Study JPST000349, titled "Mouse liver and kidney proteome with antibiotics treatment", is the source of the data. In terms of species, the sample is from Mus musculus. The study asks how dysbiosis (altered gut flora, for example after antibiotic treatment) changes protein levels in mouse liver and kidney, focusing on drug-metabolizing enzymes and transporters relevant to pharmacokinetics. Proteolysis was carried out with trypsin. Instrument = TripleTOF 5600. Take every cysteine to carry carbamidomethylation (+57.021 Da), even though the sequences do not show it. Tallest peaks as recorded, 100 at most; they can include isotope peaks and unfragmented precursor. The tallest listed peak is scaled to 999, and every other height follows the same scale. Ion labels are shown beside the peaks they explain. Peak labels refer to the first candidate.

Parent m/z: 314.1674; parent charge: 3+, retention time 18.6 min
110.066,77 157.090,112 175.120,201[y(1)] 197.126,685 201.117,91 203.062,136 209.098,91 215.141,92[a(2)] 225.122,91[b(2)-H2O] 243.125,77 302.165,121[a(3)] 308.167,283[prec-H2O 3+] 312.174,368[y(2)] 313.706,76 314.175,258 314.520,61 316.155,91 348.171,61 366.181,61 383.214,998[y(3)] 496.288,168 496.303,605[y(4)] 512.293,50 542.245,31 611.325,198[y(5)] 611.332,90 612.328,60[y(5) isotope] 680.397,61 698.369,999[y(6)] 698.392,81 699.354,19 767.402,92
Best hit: ELSDIAHR
Posterior probability: 99%
Competing matches: none found
Modified residues: none | Molecular formula: C39H65N13O14 | Explained intensity: 62% | Cleavages seen: 6 of 7 | Observed mass: 939.480 Da | Order taken from the database: E1-L2